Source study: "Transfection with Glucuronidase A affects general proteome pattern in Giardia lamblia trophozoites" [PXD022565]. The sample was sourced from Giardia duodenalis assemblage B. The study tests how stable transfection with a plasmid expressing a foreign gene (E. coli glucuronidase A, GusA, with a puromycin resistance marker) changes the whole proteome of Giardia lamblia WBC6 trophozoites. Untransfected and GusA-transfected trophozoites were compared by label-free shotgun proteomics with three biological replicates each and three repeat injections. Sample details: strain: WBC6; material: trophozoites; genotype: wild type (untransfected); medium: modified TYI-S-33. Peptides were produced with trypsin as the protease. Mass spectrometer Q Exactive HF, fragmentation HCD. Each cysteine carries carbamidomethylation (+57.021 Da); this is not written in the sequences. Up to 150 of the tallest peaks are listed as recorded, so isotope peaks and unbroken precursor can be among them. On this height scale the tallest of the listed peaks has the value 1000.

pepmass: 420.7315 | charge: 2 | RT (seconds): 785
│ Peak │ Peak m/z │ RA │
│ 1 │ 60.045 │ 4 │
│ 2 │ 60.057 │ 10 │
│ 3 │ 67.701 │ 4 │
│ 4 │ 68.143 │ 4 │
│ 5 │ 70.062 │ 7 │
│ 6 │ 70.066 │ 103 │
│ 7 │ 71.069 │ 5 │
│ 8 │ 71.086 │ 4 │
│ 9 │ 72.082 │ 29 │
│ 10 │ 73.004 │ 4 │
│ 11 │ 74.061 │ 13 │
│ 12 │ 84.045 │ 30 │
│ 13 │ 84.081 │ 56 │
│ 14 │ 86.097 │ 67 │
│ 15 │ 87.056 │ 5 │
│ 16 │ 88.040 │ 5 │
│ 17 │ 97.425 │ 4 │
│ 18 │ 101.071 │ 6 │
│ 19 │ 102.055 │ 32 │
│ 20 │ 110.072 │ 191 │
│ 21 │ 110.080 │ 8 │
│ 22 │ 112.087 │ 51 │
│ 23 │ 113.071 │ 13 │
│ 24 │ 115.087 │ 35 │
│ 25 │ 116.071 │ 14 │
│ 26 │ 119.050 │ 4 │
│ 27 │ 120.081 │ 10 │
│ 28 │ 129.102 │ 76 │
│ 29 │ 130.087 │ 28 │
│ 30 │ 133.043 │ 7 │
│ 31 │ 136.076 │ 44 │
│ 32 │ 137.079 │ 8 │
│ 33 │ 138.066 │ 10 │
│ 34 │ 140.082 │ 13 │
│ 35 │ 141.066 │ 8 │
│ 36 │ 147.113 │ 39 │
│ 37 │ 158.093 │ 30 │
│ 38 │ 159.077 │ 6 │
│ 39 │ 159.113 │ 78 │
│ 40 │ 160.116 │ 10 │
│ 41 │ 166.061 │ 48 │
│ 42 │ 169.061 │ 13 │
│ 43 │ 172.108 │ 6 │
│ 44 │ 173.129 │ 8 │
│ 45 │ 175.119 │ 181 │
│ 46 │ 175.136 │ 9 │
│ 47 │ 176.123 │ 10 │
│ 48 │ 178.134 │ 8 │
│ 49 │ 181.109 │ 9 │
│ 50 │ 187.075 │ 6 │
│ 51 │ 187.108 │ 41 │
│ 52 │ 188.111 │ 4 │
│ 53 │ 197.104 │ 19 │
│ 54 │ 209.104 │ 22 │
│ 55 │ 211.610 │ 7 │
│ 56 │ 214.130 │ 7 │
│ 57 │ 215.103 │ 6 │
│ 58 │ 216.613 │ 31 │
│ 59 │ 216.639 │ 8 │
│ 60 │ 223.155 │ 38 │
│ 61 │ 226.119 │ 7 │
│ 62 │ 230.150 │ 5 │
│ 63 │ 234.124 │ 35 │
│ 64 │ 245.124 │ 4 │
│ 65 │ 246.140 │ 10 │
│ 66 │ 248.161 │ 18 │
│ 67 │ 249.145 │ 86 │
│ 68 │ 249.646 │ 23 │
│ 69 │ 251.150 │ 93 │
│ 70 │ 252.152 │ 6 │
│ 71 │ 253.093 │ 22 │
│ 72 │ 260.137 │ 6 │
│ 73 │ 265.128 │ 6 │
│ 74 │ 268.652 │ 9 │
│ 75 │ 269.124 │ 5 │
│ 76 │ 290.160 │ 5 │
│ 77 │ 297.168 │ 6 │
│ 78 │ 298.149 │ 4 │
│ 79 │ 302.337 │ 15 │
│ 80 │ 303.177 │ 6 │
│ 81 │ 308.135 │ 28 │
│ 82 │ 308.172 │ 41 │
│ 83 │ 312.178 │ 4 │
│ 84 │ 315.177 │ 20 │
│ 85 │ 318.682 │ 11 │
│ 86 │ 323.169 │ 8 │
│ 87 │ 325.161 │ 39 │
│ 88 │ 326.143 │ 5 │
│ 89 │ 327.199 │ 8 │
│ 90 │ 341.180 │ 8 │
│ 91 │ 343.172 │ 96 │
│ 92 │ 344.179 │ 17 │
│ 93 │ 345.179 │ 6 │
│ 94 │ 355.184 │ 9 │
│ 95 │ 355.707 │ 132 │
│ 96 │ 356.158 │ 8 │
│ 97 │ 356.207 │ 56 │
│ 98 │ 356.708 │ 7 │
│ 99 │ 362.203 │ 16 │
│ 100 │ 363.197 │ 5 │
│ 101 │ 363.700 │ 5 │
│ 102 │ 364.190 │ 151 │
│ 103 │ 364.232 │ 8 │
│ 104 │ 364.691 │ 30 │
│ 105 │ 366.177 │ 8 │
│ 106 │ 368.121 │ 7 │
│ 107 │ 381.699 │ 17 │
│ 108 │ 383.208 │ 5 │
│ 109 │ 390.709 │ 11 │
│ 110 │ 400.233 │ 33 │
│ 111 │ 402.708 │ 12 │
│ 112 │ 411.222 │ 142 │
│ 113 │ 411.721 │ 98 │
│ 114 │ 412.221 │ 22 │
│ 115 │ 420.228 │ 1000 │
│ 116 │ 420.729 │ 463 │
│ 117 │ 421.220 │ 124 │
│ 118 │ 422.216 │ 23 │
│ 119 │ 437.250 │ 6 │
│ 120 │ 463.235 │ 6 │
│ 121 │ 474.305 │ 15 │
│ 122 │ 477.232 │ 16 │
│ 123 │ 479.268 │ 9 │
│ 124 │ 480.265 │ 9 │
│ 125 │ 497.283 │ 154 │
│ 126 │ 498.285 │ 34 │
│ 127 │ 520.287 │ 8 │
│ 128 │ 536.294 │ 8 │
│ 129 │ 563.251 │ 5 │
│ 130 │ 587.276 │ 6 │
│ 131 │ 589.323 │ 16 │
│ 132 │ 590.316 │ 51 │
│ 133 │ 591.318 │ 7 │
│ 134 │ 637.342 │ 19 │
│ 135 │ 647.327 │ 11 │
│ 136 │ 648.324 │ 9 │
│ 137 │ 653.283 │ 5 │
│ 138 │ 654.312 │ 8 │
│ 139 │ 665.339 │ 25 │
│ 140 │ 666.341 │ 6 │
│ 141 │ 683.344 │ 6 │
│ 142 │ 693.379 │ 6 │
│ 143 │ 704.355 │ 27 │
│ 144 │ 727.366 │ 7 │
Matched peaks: 147.113 y1 +K; 248.161 y2 +T; 362.203 y3 +N; 477.232 y4 +D; 590.316 y5 +I; 727.366 y6 +H; 364.190 y6²⁺; 251.150 b2 +LH; 364.232 b3 +I; 479.268 b4 +D; 129.102 y1-H2O; 130.087 y1-NH3; 230.150 y2-H2O; 355.184 y6-H2O²⁺; 223.155 a2; 420.729 precursor²⁺; 366.177 internal HID; 74.061 imm. T; 84.081 imm. K-NH3; 86.097 imm. L/I; 87.056 imm. N; 88.040 imm. D; 110.072 imm. H; 252.152 b2 13C; 364.691 y6²⁺ 13C; 591.318 y5 13C
Sequence: LHIDNTK
Match probability: 99%
Modifications: none | Molecular formula: C36H61N11O12 | Calculated monoisotopic mass: 839.4501 Da | Intensity explained: 28% | Backbone bonds with an ion: 6 of 6 | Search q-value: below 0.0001 | Source protein: Vacuolar protein sorting 35 (QR46_0253, A0A132P024) | Position in protein: 628-634 | Species: Giardia duodenalis | Measured neutral mass: 839.448 Da